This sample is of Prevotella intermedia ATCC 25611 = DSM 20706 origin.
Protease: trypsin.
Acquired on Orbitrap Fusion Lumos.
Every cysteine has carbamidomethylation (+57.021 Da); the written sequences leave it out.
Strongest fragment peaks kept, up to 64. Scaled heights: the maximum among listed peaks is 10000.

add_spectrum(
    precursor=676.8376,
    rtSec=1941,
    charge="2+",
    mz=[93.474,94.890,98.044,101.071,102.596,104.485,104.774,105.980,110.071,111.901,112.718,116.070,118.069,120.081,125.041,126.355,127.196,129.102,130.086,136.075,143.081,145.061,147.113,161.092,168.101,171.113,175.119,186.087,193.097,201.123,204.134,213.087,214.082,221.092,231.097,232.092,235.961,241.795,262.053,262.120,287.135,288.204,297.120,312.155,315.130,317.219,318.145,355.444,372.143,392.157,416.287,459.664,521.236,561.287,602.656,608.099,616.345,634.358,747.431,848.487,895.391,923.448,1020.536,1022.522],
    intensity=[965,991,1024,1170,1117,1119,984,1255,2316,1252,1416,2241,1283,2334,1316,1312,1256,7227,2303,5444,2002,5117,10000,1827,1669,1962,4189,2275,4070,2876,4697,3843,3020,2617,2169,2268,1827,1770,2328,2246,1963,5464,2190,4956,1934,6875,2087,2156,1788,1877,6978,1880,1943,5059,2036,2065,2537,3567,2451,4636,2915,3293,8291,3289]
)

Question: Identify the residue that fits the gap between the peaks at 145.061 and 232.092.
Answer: Gap of 87.031 observed, consistent with residue mass 87.032 for serine (S).

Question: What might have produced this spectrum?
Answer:
  SGSTGDTLW[Dioxidation]VAVK [high]

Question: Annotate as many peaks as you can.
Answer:
ion	m/z
y1	147.113
y9	1020.536
y1-H2O	129.102
y4	416.287
y3	317.219
b2	145.061
y10++	561.287
y7	848.487
y5	634.358
b3-H2O	214.082
y6	747.431
y1-NH3	130.086
b3	232.092
b4-H2O	315.130

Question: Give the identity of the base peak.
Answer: That peak, m/z 147.113, is y1: the last residue (K), charge 1+.